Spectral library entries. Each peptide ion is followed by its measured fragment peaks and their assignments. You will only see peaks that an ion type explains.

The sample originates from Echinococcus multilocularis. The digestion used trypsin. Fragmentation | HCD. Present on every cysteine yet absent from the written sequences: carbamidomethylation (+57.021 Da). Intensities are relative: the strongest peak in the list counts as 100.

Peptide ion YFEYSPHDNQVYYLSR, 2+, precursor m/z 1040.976
175.119 31 y1
207.123 11 internal PH-CO
235.119 26 internal PH
245.126 9 y2-NH3
251.103 10 internal YS
253.094 11 internal HD
262.151 21 y2
277.119 26 internal FE
283.144 100 a2
311.139 66 b2
350.146 11 internal PHD
375.235 19 y3
440.182 49 b3
538.300 23 y4
639.300 8 y10-NH3 2+
647.813 50 y10 2+
687.826 11 y11-NH3 2+
696.339 43 y11 2+
701.362 33 y5
739.852 7 y12 2+
800.424 20 y6
928.485 20 y7
1157.557 69 y9
1294.623 26 y10
1374.649 9 y11-NH3
1391.670 98 y11
1478.690 26 y12
1641.757 11 y13
Confidence in the match: high

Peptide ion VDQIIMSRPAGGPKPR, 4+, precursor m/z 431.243
129.066 8 internal AG
169.097 15 internal PA
175.119 18 y1
187.108 13 a2
215.103 9 b2
244.093 47 internal DQ
272.171 7 y2
357.173 10 internal DQI
385.211 9 y11 3+
422.909 10 y12 3+
511.795 30 y10 2+
568.805 11 y11-NH3 2+
577.316 100 y11 2+
625.344 10 y12-NH3 2+
633.858 98 y12 2+
690.400 41 y13 2+
745.914 6 y14-NH3 2+
779.449 24 y8
Confidence in the match: high

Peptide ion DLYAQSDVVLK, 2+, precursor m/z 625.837
101.071 7 Q immonium
129.102 22 y1-H2O
130.087 12 y1-NH3
136.076 100 Y immonium
147.113 14 y1
198.088 7 internal QS-H2O
201.123 70 a2
207.113 13 internal YA-CO
216.098 4 internal QS
229.118 28 b2
235.107 7 internal YA
260.197 11 y2
302.134 8 internal SDV
359.266 8 y3
392.182 9 b3
401.207 5 internal SDVV
458.333 6 y4
660.393 13 y6
771.425 9 y7-NH3
788.455 13 y7
859.489 23 y8
1022.554 9 y9
Confidence in the match: high

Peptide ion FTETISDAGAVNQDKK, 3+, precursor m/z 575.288
120.081 100 F immonium
129.102 13 y1-H2O
130.086 5 y1-NH3
147.113 9 y1
187.145 22 internal TI-CO
203.066 7 internal SD
215.139 9 internal TI
221.128 32 a2
231.114 12 b2-H2O
243.109 5 internal NQ
249.123 11 b2
275.207 14 y2
308.159 5 y5-NH3 2+
314.134 7 internal TET-H2O
332.146 6 internal TET
465.755 7 y9 2+
566.784 11 y11 2+
615.310 5 y5-NH3
632.338 21 y5
731.405 15 y6
802.441 6 y7
859.466 25 y8
930.503 13 y9
1045.523 8 y10
1132.562 30 y11
Confidence in the match: high